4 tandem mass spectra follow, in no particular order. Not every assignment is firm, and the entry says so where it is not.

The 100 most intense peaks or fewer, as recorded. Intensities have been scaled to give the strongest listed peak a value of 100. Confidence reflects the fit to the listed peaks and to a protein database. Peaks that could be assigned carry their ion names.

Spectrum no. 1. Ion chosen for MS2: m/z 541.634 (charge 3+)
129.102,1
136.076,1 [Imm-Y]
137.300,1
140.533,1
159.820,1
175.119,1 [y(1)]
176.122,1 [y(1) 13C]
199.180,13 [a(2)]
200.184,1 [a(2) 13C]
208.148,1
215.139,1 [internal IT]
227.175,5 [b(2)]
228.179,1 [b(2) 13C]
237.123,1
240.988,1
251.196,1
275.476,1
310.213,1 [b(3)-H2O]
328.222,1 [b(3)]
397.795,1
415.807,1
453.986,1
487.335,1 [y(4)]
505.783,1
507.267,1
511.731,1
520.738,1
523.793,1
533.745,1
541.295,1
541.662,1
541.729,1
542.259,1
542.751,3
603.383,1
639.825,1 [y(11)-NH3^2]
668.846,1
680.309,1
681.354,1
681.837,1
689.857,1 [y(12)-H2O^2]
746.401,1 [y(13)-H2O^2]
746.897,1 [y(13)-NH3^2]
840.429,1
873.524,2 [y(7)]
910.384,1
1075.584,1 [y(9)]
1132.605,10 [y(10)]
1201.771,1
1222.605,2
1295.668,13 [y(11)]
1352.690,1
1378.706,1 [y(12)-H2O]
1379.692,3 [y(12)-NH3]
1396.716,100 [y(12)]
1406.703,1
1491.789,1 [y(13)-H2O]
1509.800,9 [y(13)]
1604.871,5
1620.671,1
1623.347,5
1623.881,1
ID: LITYGSDRTEALKR
Posterior probability: 0.90
PTMs: none
Chemical formula: C70H119N21O23
Explained intensity: 87%
Protein: Propionyl-CoA carboxylase alpha chain, mitochondrial (PCCA, P05165)
Taxon: Homo sapiens
Neutral mass: 1621.880 Da

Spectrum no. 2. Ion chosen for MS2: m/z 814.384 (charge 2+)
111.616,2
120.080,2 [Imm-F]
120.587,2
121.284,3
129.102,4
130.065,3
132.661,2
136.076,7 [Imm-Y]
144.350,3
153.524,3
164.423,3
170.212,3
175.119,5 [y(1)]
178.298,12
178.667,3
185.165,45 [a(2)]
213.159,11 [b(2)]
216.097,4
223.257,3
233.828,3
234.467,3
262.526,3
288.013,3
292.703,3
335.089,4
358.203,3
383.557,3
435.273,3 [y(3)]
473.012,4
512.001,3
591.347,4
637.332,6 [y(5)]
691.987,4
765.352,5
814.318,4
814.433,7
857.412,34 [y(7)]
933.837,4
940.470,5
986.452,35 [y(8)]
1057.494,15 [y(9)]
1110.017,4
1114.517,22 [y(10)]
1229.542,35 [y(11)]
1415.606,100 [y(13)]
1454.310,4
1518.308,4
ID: VIGEDGAEGYSDLFR
Posterior probability: 0.99
PTMs: none
Chemical formula: C71H106N18O26
Explained intensity: 72%
Protein: Kinesin-like protein KIF21B (KIF21B, O75037)
Taxon: Homo sapiens
Neutral mass: 1626.753 Da

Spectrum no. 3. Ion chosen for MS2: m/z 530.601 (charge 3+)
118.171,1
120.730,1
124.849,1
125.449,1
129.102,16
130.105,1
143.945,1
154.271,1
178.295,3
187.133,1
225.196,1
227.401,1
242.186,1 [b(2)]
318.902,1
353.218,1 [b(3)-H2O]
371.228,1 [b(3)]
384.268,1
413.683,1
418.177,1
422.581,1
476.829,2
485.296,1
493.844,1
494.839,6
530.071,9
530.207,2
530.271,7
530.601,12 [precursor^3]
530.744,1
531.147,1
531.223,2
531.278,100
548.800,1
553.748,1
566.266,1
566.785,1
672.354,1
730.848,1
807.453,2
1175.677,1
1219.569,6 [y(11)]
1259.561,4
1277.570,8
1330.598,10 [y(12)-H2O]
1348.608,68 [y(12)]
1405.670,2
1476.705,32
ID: KLENEGNTENTGKR
Posterior probability: 0.60
Also possible: anything else, 0.40
Neutral mass: 1588.781 Da

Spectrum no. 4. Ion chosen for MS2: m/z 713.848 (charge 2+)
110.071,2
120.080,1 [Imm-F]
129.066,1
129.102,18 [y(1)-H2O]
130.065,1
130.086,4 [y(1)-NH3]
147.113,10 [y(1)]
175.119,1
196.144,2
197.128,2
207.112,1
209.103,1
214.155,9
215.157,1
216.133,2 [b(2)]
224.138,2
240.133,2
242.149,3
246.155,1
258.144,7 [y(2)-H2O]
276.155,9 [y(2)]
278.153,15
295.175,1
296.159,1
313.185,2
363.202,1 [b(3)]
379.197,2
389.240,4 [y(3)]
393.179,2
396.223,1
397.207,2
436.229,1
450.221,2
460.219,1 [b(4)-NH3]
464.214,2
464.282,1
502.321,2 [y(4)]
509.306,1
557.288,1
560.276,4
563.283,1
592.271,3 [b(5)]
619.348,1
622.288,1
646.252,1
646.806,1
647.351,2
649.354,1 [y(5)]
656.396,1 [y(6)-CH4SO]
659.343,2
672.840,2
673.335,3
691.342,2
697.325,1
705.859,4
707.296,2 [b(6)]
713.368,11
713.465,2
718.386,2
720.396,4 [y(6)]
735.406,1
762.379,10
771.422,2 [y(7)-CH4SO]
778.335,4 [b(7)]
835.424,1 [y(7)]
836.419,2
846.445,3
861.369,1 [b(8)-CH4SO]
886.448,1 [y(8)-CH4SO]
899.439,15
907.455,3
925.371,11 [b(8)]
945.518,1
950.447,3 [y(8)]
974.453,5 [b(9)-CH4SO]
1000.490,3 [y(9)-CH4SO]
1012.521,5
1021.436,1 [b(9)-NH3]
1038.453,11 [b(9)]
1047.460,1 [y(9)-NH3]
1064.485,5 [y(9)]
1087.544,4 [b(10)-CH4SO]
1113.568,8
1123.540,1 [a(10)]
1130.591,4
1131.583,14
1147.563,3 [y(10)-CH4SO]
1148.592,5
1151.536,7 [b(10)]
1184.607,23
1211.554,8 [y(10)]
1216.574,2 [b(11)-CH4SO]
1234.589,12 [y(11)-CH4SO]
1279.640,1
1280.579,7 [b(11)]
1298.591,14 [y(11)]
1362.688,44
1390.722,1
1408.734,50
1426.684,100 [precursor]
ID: KSFNDDAM(+15.99)LIEK
Posterior probability: 0.99
PTMs: oxidation on M8
Chemical formula: C61H99N15O22S
Explained intensity: 49%
Protein: Methylcrotonoyl-CoA carboxylase subunit alpha, mitochondrial (MCCC1, Q96RQ3)
Taxon: Homo sapiens
Neutral mass: 1425.681 Da

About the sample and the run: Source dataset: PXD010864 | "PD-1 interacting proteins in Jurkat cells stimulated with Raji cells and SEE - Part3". Organism(s): Homo sapiens. Affinity purification-mass spectrometry of Twin-Strep-tagged PD-1 expressed in Jurkat T cells to define the PD-1 interactome after contact with Raji B cells, with or without PD-L1 and the superantigen SEE. Cells were lysed before or 2 and 5 min after contact, with untagged PD-1 Jurkat cells as specificity controls, in three biological replicates. The runs here are peak lists from data-dependent runs used for spectral library building. enzyme=trypsin. The spectra were recorded on Orbitrap Fusion Lumos. The peak lists were processed by MaxQuant, which moves fragments of known charge to their 1+ m/z.